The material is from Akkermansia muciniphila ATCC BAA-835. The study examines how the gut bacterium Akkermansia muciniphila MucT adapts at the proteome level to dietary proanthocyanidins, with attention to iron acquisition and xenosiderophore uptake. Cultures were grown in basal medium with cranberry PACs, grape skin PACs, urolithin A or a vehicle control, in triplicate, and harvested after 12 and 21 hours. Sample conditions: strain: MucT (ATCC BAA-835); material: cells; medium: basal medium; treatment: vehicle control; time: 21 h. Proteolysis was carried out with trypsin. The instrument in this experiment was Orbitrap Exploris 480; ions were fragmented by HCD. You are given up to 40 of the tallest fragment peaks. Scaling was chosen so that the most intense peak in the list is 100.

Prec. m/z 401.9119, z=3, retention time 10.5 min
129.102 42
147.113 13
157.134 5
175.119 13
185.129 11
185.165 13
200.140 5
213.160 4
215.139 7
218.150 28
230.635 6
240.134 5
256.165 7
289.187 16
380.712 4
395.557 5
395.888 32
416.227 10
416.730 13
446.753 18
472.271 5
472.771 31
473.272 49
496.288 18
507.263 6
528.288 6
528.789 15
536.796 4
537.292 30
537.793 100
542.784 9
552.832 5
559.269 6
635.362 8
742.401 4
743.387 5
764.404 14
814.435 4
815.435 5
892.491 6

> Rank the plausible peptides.
VIVKEKFNAR
Match probability: 99%
Could also be: nothing close

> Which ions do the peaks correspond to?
{"y8++": 496.288, "y7++": 446.753, "y6": 764.404, "y1": 175.119, "a2": 185.165, "y5": 635.362, "y4": 507.263, "y7": 892.491, "y9++": 552.832, "b2": 213.160}

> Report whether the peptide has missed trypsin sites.
2 left uncut: after K4 and K6.

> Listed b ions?
b2.